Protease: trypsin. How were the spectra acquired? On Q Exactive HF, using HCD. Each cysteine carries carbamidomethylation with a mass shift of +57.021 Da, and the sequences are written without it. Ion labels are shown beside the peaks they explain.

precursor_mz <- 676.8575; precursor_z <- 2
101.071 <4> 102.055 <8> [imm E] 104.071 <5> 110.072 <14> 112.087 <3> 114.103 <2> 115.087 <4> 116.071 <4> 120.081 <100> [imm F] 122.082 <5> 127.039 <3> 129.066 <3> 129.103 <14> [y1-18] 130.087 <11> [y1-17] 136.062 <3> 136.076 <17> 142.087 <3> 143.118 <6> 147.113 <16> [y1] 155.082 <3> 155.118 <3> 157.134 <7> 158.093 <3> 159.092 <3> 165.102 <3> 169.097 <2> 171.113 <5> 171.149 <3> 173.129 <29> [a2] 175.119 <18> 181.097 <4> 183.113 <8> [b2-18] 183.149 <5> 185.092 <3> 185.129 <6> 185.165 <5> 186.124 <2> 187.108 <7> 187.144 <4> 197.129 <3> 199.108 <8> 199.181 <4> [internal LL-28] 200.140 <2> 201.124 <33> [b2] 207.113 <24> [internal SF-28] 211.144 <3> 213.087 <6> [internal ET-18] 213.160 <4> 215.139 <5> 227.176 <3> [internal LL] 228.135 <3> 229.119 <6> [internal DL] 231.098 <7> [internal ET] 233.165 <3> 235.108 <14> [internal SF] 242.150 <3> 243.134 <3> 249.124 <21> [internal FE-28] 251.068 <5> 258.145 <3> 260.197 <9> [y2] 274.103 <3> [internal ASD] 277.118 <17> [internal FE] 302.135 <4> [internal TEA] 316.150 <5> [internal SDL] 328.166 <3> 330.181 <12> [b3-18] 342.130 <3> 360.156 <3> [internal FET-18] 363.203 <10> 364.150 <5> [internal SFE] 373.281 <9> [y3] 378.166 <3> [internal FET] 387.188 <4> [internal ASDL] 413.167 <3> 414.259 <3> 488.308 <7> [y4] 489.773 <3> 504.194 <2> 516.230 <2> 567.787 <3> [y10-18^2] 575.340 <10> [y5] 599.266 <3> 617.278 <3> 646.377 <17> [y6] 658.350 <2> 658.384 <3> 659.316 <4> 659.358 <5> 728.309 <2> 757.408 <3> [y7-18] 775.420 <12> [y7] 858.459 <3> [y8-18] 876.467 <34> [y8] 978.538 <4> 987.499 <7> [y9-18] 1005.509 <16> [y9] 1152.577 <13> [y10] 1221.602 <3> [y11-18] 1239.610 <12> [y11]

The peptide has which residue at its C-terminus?
Lysine (K)

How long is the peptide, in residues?
Number of residues: 12.

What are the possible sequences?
{"ISFETEASDLLK": "99%"}

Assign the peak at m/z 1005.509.
It is y9 at m/z 1005.509: the last 9 residues (ETEASDLLK), charge 1+.

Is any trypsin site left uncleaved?
None present.

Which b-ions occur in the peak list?
b2.

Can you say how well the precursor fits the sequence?
Theoretical m/z = 676.8508, thus error = +9.9 ppm.